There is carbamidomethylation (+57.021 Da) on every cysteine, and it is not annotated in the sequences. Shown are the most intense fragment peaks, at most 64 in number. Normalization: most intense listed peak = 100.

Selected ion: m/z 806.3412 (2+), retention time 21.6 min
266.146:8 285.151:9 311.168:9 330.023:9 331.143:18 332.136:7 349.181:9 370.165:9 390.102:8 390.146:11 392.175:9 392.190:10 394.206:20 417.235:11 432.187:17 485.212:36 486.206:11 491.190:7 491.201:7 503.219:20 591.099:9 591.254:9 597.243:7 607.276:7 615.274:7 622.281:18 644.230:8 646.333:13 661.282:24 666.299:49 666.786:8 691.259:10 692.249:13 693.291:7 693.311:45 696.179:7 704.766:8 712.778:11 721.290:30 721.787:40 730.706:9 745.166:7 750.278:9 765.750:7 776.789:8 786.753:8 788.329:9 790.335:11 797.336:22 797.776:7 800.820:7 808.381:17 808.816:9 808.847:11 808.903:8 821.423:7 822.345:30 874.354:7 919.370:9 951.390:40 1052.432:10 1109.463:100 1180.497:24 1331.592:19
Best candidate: GICTAGTEEACMVGR, 0.99
Elemental formula: C62H106N20O24S3 | Theoretical neutral mass: 1610.6851 Da | Precursor mass error: -10.7 ppm | Explained intensity: 52% | Bond coverage: 9 of 14 | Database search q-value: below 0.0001 | Measured neutral mass: 1610.668 Da | Residues whose order the peaks leave open: G1-I2, C11-R15
Identified fragments:
- 331.143: b3
- 432.187: b4
- 485.212: b5-H2O
- 503.219: b5
- 622.281: y5
- 661.282: b7
- 693.311: y6
- 712.778: y13-NH3++
- 721.290: y13++
- 721.787: y13++ isotope
- 790.335: b8
- 797.336: precursor-H2O++
- 822.345: y7
- 919.370: b9
- 951.390: y8
- 1052.432: y9
- 1109.463: y10
- 1180.497: y11

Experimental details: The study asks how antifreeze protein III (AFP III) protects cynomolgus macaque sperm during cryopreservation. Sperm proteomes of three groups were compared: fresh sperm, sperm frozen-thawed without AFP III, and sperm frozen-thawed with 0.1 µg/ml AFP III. Experimental condition: organism: Macaca fascicularis; material: sperm. Digestion protease: trypsin. Measured on timsTOF Pro.